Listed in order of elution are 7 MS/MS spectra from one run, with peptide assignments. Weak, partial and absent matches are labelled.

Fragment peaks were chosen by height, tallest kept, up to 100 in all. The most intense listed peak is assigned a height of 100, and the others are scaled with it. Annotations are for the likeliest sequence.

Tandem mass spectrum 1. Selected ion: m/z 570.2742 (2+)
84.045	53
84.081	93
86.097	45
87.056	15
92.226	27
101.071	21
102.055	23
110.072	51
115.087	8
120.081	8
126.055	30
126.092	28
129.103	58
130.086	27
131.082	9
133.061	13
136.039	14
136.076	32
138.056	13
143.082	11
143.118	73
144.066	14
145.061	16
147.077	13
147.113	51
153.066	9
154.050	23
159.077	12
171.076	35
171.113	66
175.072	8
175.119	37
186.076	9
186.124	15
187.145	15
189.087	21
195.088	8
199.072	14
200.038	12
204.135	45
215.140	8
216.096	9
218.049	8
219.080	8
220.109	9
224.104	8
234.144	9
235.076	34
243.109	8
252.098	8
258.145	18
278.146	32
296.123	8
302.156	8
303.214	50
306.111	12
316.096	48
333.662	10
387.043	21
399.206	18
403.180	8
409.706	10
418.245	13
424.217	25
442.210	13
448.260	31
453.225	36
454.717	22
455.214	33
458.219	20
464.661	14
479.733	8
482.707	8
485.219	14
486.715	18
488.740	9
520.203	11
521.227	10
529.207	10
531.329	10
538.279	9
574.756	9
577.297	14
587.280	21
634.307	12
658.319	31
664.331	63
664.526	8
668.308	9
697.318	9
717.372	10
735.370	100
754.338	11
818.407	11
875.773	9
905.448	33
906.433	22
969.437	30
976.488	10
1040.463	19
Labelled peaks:
ion	m/z
y1 +K	147.113
y3 +K(+42.01)M	448.260
y4 +E	577.297
y5 +S	664.331
y6 +A	735.370
y8 +SM(+15.99)	969.437
y8++	485.219
y9 +A	1040.463
b2 +VA	171.113
b3 +S	258.145
y1-H2O	129.103
y1-NH3	130.086
y6-H2O	717.372
y7-CH4SO	818.407
y8-CH4SO++	453.225
a2	143.118
p-CH4SO++	538.279
internal ASM(+15.99)	306.111
imm. E-H2O	84.045
imm. K-NH3	84.081
imm. E	102.055
imm. K(ac)-NH3	126.092
Possible sequences:
1. VASM(+15.99)ASEK(+42.01)MK 0.85
2. another sequence or form 0.15
Chemical formula: C46H82N12O17S2; Precursor neutral mass: 1138.534 Da; Residues whose order the peaks leave open: K8-M9

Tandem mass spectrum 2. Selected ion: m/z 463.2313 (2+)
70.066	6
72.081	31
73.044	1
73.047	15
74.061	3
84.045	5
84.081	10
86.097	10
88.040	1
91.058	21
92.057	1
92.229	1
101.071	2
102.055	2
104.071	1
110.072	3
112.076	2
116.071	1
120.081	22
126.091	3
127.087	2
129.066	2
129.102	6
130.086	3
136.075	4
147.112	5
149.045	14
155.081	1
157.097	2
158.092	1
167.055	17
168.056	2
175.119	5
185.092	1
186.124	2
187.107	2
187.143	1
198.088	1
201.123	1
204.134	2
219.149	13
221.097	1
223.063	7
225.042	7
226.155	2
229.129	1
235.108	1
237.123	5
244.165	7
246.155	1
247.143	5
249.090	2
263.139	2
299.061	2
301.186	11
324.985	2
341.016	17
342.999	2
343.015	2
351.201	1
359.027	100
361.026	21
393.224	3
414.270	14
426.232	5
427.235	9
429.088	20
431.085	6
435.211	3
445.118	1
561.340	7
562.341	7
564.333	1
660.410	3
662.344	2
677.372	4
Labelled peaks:
ion	m/z
y1 +R	175.119
y2 +A	246.155
y3 +F	393.224
y6 +NVA	677.372
b2 +M(+15.99)T	249.090
y1-NH3	158.092
y2-NH3	229.129
b2-CH4SO	185.092
a2	221.097
imm. V	72.081
imm. T	74.061
imm. F	120.081
Possible sequences:
1. M(+15.99)TNVAFAR 0.45
2. another sequence or form 0.55
Precursor neutral mass: 924.448 Da

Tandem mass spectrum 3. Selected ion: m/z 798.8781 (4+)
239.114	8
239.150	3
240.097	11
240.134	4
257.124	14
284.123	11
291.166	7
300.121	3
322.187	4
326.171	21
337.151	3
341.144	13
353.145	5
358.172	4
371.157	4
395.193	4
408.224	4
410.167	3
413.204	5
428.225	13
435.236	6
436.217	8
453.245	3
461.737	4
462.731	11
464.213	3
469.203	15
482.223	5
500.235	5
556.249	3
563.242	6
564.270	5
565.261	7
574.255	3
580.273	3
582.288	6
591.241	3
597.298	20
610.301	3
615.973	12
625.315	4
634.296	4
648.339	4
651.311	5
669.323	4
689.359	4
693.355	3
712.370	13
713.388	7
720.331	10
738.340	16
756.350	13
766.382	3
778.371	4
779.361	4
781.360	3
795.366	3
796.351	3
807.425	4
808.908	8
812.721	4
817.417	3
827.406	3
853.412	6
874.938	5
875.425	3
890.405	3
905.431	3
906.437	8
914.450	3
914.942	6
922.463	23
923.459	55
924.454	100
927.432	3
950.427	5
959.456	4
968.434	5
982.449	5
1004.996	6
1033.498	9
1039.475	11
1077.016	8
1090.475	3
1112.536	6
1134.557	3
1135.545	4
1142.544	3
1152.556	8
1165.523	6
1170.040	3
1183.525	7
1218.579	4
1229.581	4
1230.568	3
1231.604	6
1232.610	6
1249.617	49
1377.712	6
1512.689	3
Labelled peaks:
ion	m/z
y3 +GSK	291.166
y4 +H	428.225
y7 +NGL	712.370
y8 +D	827.406
y9 +P	924.454
y9++	462.731
y11 +LD	1152.556
y12 +P	1249.617
y12++	625.315
y13 +K	1377.712
y13++	689.359
y15++ +QQ	817.417
y16++ +D	874.938
y17++ +P	923.459
y17+++	615.973
y18++ +Y	1004.996
y19++ +G	1033.498
y21++ +AS	1112.536
y22++ +D	1170.040
y23++ +P	1218.579
y23+++	812.721
b2 +QQ	257.124
b4 +PV	453.245
b5 +E	582.288
b6 +S	669.323
b7 +S	756.350
b8 +P	853.412
b9 +D	968.434
b10 +A	1039.475
b12 +SG	1183.525
b20++	1077.016
y9-H2O	906.437
y11-H2O	1134.557
y11-NH3	1135.545
y12-H2O	1231.604
y12-NH3	1232.610
y15-NH3++	808.908
y17-H2O++	914.450
y17-NH3++	914.942
b2-H2O	239.114
b2-NH3	240.097
b3-NH3	337.151
b4-H2O	435.236
b4-NH3	436.217
b5-H2O	564.270
b5-NH3	565.261
b6-H2O	651.311
b7-H2O	738.340
b9-H2O	950.427
b12-H2O	1165.523
internal PDA	284.123
internal SPD	300.121
internal PVE	326.171
internal PDQ	341.144
internal SPDA	371.157
internal PVES	413.204
internal PDQQ	469.203
internal PVESS	500.235
internal PDASGY	591.241
internal PDQQK	597.298
internal PDNGLH	634.296
Possible sequences:
1. QQPVESSPDASGYPDQQKPLDPDNGLHGSK picked at isotope +1 0.99
Chemical formula: C135H207N39O51; Precursor neutral mass: 3191.483 Da (M+1 peak); Residues whose order the peaks leave open: P3-V4, N24-L26, G28-K30

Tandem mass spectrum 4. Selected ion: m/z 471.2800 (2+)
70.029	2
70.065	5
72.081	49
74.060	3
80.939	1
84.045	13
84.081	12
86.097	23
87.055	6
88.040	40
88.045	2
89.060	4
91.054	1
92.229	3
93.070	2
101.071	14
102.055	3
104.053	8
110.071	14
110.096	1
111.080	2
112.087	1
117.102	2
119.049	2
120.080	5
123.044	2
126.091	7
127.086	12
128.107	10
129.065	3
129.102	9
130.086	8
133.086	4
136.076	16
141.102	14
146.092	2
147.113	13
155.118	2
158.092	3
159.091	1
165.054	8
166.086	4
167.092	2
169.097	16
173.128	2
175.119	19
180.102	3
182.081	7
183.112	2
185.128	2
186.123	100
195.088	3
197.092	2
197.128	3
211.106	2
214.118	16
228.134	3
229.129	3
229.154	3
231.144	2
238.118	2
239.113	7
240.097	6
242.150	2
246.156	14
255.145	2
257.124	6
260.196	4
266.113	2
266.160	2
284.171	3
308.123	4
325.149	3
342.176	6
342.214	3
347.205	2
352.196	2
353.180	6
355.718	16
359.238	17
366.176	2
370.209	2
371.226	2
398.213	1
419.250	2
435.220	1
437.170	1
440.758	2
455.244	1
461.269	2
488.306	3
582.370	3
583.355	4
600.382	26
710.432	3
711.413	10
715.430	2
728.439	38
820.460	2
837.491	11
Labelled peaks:
ion	m/z
y1 +R	175.119
y2 +A	246.156
y3 +L	359.238
y5 +QI	600.382
y6 +Q	728.439
b2 +NV	214.118
b3 +Q	342.176
y1-NH3	158.092
y2-NH3	229.129
y3-NH3	342.214
y5-NH3	583.355
y6-NH3	711.413
b2-NH3	197.092
b3-NH3	325.149
a1	87.055
a2	186.123
internal LA	185.128
internal VQ	228.134
internal QI	242.150
internal QQ	257.124
internal QQI	370.209
imm. V	72.081
imm. Q-NH3	84.045
imm. L/I	86.097
imm. Q	101.071
imm. R-NH3	112.087
Possible sequences:
1. NVQQILAR 0.98
Chemical formula: C40H72N14O12; Precursor neutral mass: 940.545 Da; Residues whose order the peaks leave open: N1-V2, Q4-I5

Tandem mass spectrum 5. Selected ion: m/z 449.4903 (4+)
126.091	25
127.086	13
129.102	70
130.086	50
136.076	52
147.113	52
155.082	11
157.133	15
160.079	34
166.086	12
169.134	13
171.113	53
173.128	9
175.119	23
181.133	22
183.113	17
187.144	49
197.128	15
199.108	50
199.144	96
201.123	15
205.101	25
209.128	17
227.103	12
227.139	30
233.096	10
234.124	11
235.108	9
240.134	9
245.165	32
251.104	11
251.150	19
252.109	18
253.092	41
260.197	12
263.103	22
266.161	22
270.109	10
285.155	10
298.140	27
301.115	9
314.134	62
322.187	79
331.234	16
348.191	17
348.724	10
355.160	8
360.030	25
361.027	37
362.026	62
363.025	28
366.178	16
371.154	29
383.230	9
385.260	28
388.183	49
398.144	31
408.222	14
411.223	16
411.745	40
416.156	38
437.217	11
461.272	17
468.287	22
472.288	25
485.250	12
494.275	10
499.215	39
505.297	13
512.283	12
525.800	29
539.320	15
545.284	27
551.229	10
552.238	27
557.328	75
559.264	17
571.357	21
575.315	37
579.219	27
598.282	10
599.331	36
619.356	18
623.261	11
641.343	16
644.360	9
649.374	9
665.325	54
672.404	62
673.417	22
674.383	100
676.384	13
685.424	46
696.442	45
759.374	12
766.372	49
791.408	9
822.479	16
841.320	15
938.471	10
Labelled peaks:
ion	m/z
y1 +K	147.113
y2 +I	260.197
y3 +A	331.234
y5 +PE	557.328
y6 +K	685.424
y7 +H	822.479
y7++	411.745
y8++ +L	468.287
y9++ +D	525.800
y10++ +F	599.331
b2 +(+26.02)-TA	199.108
b3 +D	314.134
b4 +G	371.154
b5 +Q	499.215
b6 +V	598.282
y1-H2O	129.102
y1-NH3	130.086
y5-H2O	539.320
b14-H2O++	759.374
a2	171.113
internal GQV	285.155
internal PEA	298.140
internal DGQ	301.115
internal DLH	366.178
internal PEAI	411.223
internal DLHK	494.275
Possible sequences:
1. (+26.02)-TADGQVFDLHKPEAIK 0.85
2. another sequence or form 0.15
Precursor neutral mass: 1793.932 Da; Residues whose order the peaks leave open: T1-A2, P12-E13

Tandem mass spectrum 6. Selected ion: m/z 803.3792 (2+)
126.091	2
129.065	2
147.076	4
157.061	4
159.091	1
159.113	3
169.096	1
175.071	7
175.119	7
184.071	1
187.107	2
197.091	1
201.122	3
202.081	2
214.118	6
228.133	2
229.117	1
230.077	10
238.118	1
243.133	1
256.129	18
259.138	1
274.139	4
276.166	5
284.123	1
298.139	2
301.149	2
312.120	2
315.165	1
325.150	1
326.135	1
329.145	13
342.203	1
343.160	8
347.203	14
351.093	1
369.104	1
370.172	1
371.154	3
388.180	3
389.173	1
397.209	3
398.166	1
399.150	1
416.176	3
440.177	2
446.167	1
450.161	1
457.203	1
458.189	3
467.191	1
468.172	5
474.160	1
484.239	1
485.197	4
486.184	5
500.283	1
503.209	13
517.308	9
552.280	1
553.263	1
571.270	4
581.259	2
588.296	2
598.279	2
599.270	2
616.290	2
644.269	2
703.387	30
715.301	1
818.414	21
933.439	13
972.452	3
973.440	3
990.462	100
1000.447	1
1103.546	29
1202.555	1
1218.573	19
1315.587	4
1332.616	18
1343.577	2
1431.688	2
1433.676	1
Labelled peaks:
ion	m/z
y1 +R	175.119
y2 +T	276.166
y3 +A	347.203
y4 +K(+42.01)	517.308
y5 +W	703.387
y6 +D	818.414
y7 +D	933.439
y8 +G	990.462
y9 +I	1103.546
y9++	552.280
y10 +D	1218.573
y11 +N	1332.616
y12 +V	1431.688
b2 +SS	175.071
b3 +V	274.139
b4 +N	388.180
b5 +D	503.209
b6 +I	616.290
y2-NH3	259.138
y4-NH3	500.283
y8-H2O	972.452
y8-NH3	973.440
y11-NH3	1315.587
b2-H2O	157.061
b3-H2O	256.129
b4-H2O	370.172
b4-NH3	371.154
b5-H2O	485.197
b5-NH3	486.184
b6-H2O	598.279
b6-NH3	599.270
a2	147.076
a6	588.296
internal SV-CO	159.113
internal SV-H2O	169.096
internal SV	187.107
internal DI-CO	201.122
internal ND-CO	202.081
internal VN	214.118
internal DI	229.117
internal ND	230.077
internal SVN	301.149
internal VND	329.145
internal NDI	343.160
internal SVND	416.176
internal GDDW	474.160
imm. K(ac)-NH3	126.091
imm. W	159.091
Possible sequences:
1. SSVNDIGDDWK(+42.01)ATR 0.90
Chemical formula: C67H104N20O26; Precursor neutral mass: 1604.744 Da; Residues whose order the peaks leave open: none

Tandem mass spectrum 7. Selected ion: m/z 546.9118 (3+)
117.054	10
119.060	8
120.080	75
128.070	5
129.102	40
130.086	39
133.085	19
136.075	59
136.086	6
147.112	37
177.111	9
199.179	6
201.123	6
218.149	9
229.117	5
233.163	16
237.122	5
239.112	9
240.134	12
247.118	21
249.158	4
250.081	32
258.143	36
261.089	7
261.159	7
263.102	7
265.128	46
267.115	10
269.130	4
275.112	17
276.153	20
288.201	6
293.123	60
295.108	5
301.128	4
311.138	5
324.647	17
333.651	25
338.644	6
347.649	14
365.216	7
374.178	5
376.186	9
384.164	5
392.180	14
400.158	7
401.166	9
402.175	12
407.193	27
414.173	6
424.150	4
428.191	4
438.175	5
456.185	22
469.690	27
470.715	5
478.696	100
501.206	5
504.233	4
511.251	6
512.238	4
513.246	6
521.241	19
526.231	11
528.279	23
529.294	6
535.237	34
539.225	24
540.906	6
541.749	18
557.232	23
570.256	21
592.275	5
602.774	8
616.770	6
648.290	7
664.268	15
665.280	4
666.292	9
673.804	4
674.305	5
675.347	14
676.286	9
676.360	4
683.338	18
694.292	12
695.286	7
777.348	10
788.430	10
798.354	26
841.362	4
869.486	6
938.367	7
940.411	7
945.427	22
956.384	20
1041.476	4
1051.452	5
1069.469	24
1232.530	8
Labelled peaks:
ion	m/z
y1 +K	147.112
y2 +E	276.153
y3 +M	407.193
y4 +Y	570.256
y5 +L	683.338
y7 +FD	945.427
y8++ +H	541.749
y9++ +T	592.275
y10++ +Y	673.804
b2 +(+26.02)-EH	293.123
b3 +Y	456.185
b4 +T	557.232
b5 +H	694.292
b5++	347.649
b6 +F	841.362
b7 +D	956.384
b7++	478.696
b8 +L	1069.469
b8++	535.237
b9 +Y	1232.530
b9++	616.770
y1-H2O	129.102
y1-NH3	130.086
y2-H2O	258.143
b2-H2O	275.112
b3-H2O	438.175
b4-H2O	539.225
b5-H2O	676.286
b5-H2O++	338.644
b7-H2O	938.367
b7-H2O++	469.690
b8-H2O	1051.452
b8-H2O++	526.231
a1	128.070
a2	265.128
a3	428.191
a5	666.292
a8	1041.476
p-H2O+++	540.906
internal DL-CO	201.123
internal DL	229.117
internal TH	239.112
internal ME	261.089
internal FD	263.102
internal YM-CO	267.115
internal YM	295.108
internal HY	301.128
internal FDL	376.186
internal HYT-H2O	384.164
internal DLY	392.180
internal HFD	400.158
internal HYT	402.175
internal YME	424.150
internal THFD	501.206
internal HFDL	513.246
imm. F	120.080
imm. Y	136.075
y10++ 13C	674.305
Possible sequences:
1. (+26.02)-EHYTHFDLYMEK 0.85
2. another sequence or form 0.15
Precursor neutral mass: 1637.714 Da; Residues whose order the peaks leave open: E1-H2

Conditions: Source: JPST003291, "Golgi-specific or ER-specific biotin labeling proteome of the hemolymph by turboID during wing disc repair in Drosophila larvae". The sample was obtained from Drosophila melanogaster. Larval hemolymph was collected; biotinylated proteins were captured on NeutrAvidin beads, trypsin-digested and desalted on SDB tips. Peptides ran on EASY-nLC 1200 with a C18 nano column and Q Exactive in data-dependent mode, with label-free quantification. Conditions of this sample: material: larval hemolymph; genotype: fat body Mgat2-V5-TurboID (Golgi-targeted); treatment: wing disc ablation. Proteolytic enzyme: trypsin. Instrument used: Q Exactive. Fragmentation used: HCD.